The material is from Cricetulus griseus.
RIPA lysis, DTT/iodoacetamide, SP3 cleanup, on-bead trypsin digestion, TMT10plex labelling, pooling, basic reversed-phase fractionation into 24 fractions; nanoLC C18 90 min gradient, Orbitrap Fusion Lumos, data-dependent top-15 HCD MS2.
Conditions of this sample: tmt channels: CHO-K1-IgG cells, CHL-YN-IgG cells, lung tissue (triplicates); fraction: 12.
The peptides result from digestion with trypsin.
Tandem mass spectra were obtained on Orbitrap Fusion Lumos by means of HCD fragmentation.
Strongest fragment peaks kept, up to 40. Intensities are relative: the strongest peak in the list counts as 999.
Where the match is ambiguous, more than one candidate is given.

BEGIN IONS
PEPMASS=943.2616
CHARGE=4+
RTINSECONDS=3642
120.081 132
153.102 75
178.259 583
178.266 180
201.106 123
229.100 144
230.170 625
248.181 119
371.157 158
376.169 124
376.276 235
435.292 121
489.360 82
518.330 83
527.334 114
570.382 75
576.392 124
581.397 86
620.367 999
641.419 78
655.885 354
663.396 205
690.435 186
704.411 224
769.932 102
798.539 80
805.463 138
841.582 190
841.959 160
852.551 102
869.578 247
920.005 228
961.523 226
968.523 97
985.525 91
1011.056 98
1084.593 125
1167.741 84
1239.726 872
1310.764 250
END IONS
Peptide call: [+229.1629]-RVIISAPSADAPMFVM[+15.9949]GVNQDK[+229.1629]YDNSLK[+229.1629]
Estimated confidence: moderate, 75%
Other possibilities: [+229.1629]-RVIISAPSADAPM[+15.9949]FVMGVNQDK[+229.1629]YDNSLK[+229.1629] - very low, 25%
These differ only in where the modification sits.
Observed mass: 3769.017 Da
Peak identities for the first candidate:
- b10++, 620.37
- b10, 1239.73
- cleaved tag, 230.17
- b11++, 655.89
- b11, 1310.76
- b6, 869.58
- y1, 376.28
- y12++, 920.01
- b12++, 704.41
- y7++, 663.40
- a6, 841.58
- y4, 690.44
- y10++, 841.96
- internal PSAD, 371.16
- internal PM, 229.10
- y5, 805.46
- imm F, 120.08
- y3, 576.39
- internal PMF, 376.17
- internal PM-CO, 201.11
- b6++, 435.29
- b8++, 527.33
- b13++, 769.93
- b6-NH3, 852.55
- y6, 968.52
- b3-NH3, 581.40
- b8-H2O++, 518.33
- y2, 489.36
- b5, 798.54